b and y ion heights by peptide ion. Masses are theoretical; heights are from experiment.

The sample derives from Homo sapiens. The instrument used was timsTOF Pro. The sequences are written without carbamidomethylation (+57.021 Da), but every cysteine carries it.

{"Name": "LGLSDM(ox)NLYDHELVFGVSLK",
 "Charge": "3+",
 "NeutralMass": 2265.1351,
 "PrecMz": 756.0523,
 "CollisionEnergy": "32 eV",
 "mz_values": [260.197,284.197,347.229,371.229,446.297,486.256,503.319,564.824,622.338,633.291,638.287,650.387,702.809,703.869,747.334,749.456,759.351,760.411,808.885,817.433,860.418,862.540,890.951,910.930,948.464,960.464,991.582,991.980,1048.522,1077.033,1128.641,1243.668,1404.610,1616.762],
 "intensity_values": [29,43,38,35,29,33,50,48,43,31,72,80,71,35,12,60,30,32,34,34,48,20,24,59,53,18,7,77,24,100,24,15,22,44],
 "ann": ["y2+","b3+","y3+","b4+","y4+","b5+","y5+","y10++","y11++","b6+","b11++","y6+","b12++","y12++","b7+","y7+","b13++","y13++","b14++","y14++","b8+","y8+","y15++","b16++","y16++","b17++","y9+","y17++","y18++","y19++","y10+","y11+","b12+","b14+"]}

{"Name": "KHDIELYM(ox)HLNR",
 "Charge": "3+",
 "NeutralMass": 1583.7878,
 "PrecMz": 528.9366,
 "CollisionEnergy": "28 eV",
 "mz_values": [402.246,494.272,539.305,602.811,623.315,728.854,736.399,849.404],
 "intensity_values": [62,57,100,86,54,54,89,15],
 "ann": ["y3+","b4+","y4+","y9++","b5+","y11++","b6+","y6+"]}

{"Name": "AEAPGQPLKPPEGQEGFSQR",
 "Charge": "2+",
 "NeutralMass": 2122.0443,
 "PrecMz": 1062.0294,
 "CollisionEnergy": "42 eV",
 "mz_values": [303.178,554.257,594.299,651.310,764.394,892.489,1037.465,1231.570,1569.802],
 "intensity_values": [100,57,59,19,69,33,18,11,24],
 "ann": ["y2+","b6+","y5+","b7+","b8+","b9+","y9+","y11+","y14+"]}

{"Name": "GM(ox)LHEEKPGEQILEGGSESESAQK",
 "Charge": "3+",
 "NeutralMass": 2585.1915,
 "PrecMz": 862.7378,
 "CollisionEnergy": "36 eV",
 "mz_values": [433.241,584.250,626.785,683.327,731.855,739.869,778.358,832.901,841.387,861.412,865.390,922.411,979.433,1066.503,1108.475,1221.559],
 "intensity_values": [15,27,85,86,100,75,57,78,75,24,49,61,64,65,86,26],
 "ann": ["y4+","b5+","b11++","b12++","y14++","b13++","y7+","b15++","b7+","b16++","y8+","y9+","y10+","y20++","y11+","y12+"]}